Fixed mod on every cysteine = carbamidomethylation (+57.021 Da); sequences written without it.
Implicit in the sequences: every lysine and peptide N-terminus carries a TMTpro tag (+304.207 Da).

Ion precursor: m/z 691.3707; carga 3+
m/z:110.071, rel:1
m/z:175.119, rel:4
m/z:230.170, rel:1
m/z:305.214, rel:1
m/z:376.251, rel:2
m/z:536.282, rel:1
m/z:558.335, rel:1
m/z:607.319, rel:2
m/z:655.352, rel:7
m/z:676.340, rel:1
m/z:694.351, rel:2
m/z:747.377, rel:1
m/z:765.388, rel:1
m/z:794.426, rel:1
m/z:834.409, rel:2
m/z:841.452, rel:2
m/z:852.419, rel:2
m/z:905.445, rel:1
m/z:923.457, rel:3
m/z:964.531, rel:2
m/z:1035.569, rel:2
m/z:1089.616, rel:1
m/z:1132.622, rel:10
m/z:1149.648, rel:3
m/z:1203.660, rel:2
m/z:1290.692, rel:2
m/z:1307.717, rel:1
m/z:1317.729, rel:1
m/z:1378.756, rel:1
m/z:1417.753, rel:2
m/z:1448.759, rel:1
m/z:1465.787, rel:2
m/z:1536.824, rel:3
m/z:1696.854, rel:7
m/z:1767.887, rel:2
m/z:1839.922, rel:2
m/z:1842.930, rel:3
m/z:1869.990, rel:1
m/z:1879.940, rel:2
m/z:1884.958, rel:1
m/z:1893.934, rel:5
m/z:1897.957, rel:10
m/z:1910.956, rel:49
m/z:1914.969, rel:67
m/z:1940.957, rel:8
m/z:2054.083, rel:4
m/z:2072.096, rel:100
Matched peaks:
175.119 → y(1)+
305.214 → whole tag
376.251 → b(1)+
536.282 → b(2)+
607.319 → b(3)+
655.352 → y(7)+
676.340 → b(4)-H2O+
694.351 → b(4)+
747.377 → b(5)-H2O+
765.388 → b(5)+
794.426 → y(8)-NH3+
834.409 → b(6)-H2O+
852.419 → b(6)+
905.445 → b(7)-H2O+
923.457 → b(7)+
964.531 → y(10)-NH3+
1035.569 → y(11)-NH3+
1132.622 → y(12)-NH3+
1149.648 → y(12)+
1203.660 → y(13)-NH3+
1290.692 → y(14)-NH3+
1307.717 → y(14)+
1378.756 → y(15)+
1417.753 → b(12)+
1448.759 → y(16)-NH3+
1465.787 → y(16)+
1536.824 → y(17)+
1696.854 → y(18)+
2072.096 → prec+
First choice: ACASASAPAGLRPGPAASR (confidence 0.99)
Mods: only the fixed ones
Calculated mass: 2071.0917 Da
Error: -0.7 ppm
From protein: KIAA0930 homolog (Kiaa0930, A0ABK0L637)
Taxon: Rattus norvegicus
Order taken from the database: P8-R12, P13-S18

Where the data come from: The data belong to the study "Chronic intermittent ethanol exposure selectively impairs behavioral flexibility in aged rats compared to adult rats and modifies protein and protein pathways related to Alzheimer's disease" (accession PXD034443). The sample was prepared from Rattus norvegicus. Recorded for this sample: material: hippocampus; time: aged (70 weeks old at start); tmt mix: ethanol gavage and water gavage rats; fraction: 2. The proteins were cleaved with trypsin. The instrument in this experiment was Q Exactive HF.